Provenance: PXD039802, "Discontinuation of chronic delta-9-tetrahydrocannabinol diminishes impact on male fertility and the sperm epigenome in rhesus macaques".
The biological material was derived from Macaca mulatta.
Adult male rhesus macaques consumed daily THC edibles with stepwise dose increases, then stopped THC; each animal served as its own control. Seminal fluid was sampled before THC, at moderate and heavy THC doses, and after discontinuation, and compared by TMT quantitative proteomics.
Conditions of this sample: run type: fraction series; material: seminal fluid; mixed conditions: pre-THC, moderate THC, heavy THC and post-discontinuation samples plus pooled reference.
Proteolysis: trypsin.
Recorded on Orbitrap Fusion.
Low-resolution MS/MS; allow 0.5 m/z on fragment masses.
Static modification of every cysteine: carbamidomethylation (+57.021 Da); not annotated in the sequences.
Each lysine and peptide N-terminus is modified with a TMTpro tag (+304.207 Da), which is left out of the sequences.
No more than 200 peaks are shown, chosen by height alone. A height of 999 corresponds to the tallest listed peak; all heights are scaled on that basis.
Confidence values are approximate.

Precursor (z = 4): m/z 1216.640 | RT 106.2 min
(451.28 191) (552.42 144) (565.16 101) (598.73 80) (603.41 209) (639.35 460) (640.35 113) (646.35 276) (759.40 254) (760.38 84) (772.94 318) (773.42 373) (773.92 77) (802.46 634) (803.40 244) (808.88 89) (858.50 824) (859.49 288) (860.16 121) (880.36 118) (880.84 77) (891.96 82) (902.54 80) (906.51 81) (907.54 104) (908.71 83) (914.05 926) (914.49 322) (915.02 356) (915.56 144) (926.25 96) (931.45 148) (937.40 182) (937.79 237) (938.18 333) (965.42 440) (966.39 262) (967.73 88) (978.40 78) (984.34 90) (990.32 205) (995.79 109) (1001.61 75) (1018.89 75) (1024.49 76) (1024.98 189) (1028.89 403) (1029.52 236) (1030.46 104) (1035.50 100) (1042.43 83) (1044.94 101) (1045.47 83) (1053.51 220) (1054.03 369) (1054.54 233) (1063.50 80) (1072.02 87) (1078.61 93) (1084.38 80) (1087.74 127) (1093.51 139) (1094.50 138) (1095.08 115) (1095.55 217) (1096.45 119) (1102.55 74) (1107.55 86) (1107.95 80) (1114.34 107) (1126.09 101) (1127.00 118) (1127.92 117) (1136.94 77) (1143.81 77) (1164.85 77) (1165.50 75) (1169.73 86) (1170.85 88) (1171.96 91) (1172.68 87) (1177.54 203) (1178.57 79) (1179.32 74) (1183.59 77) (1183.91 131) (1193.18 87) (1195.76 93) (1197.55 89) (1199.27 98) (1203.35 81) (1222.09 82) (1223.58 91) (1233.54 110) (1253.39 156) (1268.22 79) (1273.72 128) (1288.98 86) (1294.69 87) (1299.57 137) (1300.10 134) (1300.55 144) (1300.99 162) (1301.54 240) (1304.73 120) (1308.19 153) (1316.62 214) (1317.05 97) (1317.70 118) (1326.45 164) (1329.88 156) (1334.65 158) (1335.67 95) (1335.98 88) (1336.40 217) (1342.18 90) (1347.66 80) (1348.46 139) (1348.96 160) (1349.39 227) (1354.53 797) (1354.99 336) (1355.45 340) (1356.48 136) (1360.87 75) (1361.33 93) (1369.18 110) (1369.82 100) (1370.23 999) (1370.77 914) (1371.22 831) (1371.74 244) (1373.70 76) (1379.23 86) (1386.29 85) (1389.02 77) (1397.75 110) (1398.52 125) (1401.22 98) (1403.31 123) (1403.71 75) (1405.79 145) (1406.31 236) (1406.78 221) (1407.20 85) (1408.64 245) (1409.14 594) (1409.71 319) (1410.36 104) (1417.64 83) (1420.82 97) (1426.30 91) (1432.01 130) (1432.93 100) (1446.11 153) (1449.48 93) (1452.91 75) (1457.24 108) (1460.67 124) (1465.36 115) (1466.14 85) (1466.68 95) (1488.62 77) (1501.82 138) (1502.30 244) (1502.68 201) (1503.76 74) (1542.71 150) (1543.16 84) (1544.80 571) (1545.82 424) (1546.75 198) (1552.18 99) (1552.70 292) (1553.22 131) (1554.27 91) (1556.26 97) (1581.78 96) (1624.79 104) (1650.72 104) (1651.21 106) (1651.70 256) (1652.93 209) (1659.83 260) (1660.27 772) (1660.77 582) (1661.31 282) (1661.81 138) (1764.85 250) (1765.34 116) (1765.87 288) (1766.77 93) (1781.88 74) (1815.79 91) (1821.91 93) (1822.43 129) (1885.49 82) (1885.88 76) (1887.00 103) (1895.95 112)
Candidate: GQGVLVGNWTGDYQ[Deamidated]DGTAPYKWTGSAPILQQYYSTK, very low / GQGVLVGNWTGDYQDGTAPYKWTGSAPILQQYYSTK via the M+1 peak, very low / GQGVLVGN[Deamidated]WTGDYQDGTAPYKWTGSAPILQQYYSTK, very low
Interpreted peaks (top candidate):
m/z 451.28: y1+ +K
m/z 552.42: y2+ +T
m/z 639.35: y3+ +S
m/z 802.46: y4+ +Y
m/z 965.42: y5+ +Y
m/z 1093.51: y6+ +Q
m/z 1334.65: y8+ +LQ
m/z 1544.80: y10+ +PI
m/z 772.94: y10++
m/z 1024.49: y15++
m/z 1370.23: y18++ +PYK
m/z 914.05: y18+++
m/z 1405.79: y19++ +A
m/z 1028.89: y22+++ +DGT
m/z 646.35: b4+
m/z 759.40: b5+ +L
m/z 858.50: b6+ +V
m/z 1029.52: b8+ +GN
m/z 1373.70: b11+ +WTG
m/z 1488.62: b12+ +D
m/z 1895.95: b15+ +YQ[Deamidated]D
m/z 1193.18: b20++
m/z 1409.14: b21++ +K
m/z 1502.30: b22++ +W
m/z 1552.70: b23++ +T
m/z 1624.79: b25++ +GS
m/z 1660.27: b26++ +A
m/z 1821.91: b29++ +PIL
m/z 1885.88: b30++ +Q
m/z 1054.03: b18-H2O++
m/z 1102.55: b19-H2O++
m/z 1001.61: a8+
m/z 1765.34: b28++ or y26-H2O++
m/z 640.35: y3+ isotope
m/z 760.38: b5+ isotope
m/z 803.40: y4+ isotope
m/z 859.49: b6+ isotope
m/z 966.39: y5+ isotope
m/z 1030.46: b8+ isotope
m/z 1335.67: y8+ isotope
m/z 1545.82: y10+ isotope